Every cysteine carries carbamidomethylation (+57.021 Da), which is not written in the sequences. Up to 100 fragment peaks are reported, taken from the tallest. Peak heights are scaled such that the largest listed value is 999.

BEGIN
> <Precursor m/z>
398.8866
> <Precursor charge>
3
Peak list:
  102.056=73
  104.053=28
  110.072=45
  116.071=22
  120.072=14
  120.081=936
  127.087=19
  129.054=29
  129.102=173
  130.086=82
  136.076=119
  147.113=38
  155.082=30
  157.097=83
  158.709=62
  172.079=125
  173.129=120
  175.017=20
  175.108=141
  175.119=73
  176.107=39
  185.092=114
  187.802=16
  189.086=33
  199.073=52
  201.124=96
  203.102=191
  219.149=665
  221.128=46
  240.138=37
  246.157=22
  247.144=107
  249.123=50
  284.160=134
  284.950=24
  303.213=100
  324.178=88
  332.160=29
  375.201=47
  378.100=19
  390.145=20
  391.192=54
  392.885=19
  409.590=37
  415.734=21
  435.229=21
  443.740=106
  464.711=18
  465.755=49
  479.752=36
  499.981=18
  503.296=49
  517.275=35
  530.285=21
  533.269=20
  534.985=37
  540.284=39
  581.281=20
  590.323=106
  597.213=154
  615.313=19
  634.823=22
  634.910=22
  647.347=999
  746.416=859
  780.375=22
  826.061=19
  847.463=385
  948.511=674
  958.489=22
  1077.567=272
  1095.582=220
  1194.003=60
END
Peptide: VFTTVGSAEKR - confident, 99%
Mass error: -2.1 ppm | Intensity explained: 78% | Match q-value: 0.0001 | Taxon: Homo sapiens | Neutral mass: 1193.638 Da | Order taken from the database: A8-E9
Fragment assignments:
175.12  y1
303.21  y2
503.30  y4
590.32  y5
647.35  y6
324.18  y6^2+
746.42  y7
847.46  y8
948.51  y9
1095.58  y10
247.14  b2
465.76  y9-18^2+
1077.57  y10-18
219.15  a2
392.89  p-18^3+
129.10  int VG-28
157.10  int VG
173.13  int TV-28
175.11  int TT-28
185.09  int TT-18
201.12  int TV
203.10  int TT
221.13  int FT-28
249.12  int FT
102.06  immonium E
120.08  immonium F

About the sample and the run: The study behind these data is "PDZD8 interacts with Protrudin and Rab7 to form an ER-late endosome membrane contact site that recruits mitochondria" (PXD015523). Sample: Homo sapiens. DSP-crosslinked HCT116 lysates; antibody pull-down on protein G magnetic beads, on-column trypsin digestion, C18 StageTips; 50 cm PepMap column, 140 min gradient, Q Exactive Plus, data-dependent top-10 HCD; MaxQuant/Andromeda peak lists. Recorded for this sample: strain: HCT116; material: cells; treatment: DSP crosslinking; extract: immunoprecipitation, on-bead tryptic digest. Protease for the digest: trypsin. For these measurements the instrument was Q Exactive Plus. Note that fragments of known charge are reported as if singly charged.